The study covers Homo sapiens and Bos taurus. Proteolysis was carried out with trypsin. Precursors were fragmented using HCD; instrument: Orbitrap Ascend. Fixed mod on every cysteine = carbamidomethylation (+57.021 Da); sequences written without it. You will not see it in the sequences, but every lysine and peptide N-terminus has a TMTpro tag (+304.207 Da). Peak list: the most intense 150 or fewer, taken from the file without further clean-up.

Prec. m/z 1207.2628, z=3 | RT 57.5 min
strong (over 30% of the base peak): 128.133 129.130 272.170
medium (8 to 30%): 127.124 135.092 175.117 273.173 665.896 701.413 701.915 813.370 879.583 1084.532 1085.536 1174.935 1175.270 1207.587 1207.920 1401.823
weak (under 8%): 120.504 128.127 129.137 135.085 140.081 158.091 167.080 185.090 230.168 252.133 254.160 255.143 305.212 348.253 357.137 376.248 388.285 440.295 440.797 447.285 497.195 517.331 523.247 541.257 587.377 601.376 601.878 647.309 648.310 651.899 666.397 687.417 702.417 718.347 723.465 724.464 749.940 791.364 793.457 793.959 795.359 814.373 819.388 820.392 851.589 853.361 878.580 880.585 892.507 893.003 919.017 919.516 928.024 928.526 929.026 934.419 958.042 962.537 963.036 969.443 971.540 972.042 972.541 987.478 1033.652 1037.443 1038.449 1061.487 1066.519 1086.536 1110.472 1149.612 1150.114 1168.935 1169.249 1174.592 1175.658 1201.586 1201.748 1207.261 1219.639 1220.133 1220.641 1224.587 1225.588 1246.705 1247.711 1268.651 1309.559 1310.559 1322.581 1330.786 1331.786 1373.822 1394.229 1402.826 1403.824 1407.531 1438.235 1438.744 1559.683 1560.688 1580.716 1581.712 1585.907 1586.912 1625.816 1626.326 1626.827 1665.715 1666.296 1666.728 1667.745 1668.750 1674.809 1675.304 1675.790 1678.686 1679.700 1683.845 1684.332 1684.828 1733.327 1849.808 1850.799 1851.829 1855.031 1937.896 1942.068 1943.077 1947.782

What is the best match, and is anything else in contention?
1. AAKPGPAEAPSPTASPSGDAS[Phospho]PPATAPYDPR, 0.99

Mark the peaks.
127.12 (tag reporter), 128.13 (tag reporter), 128.13 (tag reporter), 129.13 (tag reporter), 129.14 (tag reporter), 158.09 (y1-NH3+), 167.08 (int(PS-H2O)), 175.12 (y1+), 185.09 (int(PS)), 252.13 (int(PGP)), 254.16 (y2-H2O+), 255.14 (y2-NH3+), 272.17 (y2+), 273.17 (y2+ M+1), 305.21 (whole tag), 348.25 (a1+), 357.14 (int(PSGD)), 376.25 (b1+), 440.30 (b3++), 440.80 (b3++ M+1), 447.29 (b2+), 517.33 (b5++), 523.25 (int(PGPAEA)), 541.26 (int(PSPTAS)), 587.38 (int(KPG)), 601.38 (b7++), 601.88 (b7++ M+1), 647.31 (y5+), 648.31 (y5+ M+1), 665.90 (b8++), 666.40 (b8++ M+1), 701.41 (b9++), 701.92 (b9++ M+1), 702.42 (b9++ M+2), 718.35 (y6+), 749.94 (b10++), 793.46 (b11++), 793.96 (b11++ M+1), 819.39 (y7+), 820.39 (y7+ M+1), 851.59 (a3+), 879.58 (b3+), 880.59 (b3+ M+1), 892.51 (b13++), 893.00 (b13++ M+1), 919.02 (b14-H2O++), 919.52 (b14-H2O++ M+1), 928.02 (b14++), 928.53 (b14++ M+1), 929.03 (b14++ M+2), 962.54 (b15-H2O++), 963.04 (b15-H2O++ M+1), 971.54 (b15++), 972.04 (b15++ M+1), 972.54 (b15++ M+2), 987.48 (y9+), 1033.65 (b5+), 1066.52 (y10-H2O+), 1084.53 (y10+), 1085.54 (y10+ M+1), 1086.54 (y10+ M+2), 1149.61 (b19++), 1150.11 (b19++ M+1), 1174.59 (precursor-H3PO4+++), 1174.94 (precursor-H3PO4+++ M+1), 1175.27 (precursor-H3PO4+++ M+2), 1201.59 (precursor-NH3+++), 1201.75 (b7+), 1207.26 (precursor+++), 1219.64 (b21-H3PO4++), 1220.13 (b21-H3PO4++ M+1), 1220.64 (b21-H3PO4++ M+2), 1224.59 (y12-H3PO4+), 1225.59 (y12-H3PO4+ M+1), 1330.79 (b8+), 1331.79 (b8+ M+1), 1373.82 (a9+), 1401.82 (b9+), 1402.83 (b9+ M+1), 1403.82 (b9+ M+2), 1438.24 (b26-H3PO4++), 1438.74 (b26-H3PO4++ M+1), 1580.72 (y16-H3PO4+), 1581.71 (y16-H3PO4+ M+1), 1585.91 (b11+), 1586.91 (b11+ M+1), 1625.82 (b29-H3PO4++), 1626.33 (b29-H3PO4++ M+1), 1626.83 (b29-H3PO4++ M+2), 1666.30 (b29-NH3++), 1667.75 (y17-H3PO4+), 1668.75 (y17-H3PO4+ M+1), 1674.81 (b29++), 1675.30 (b29++ M+1), 1678.69 (y16+), 1679.70 (y16+ M+1), 1855.03 (b14+), 1942.07 (b15+), 1943.08 (b15+ M+1)

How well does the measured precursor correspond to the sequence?
Referenced to the computed m/z of 1207.2690, the error is -5.2 ppm.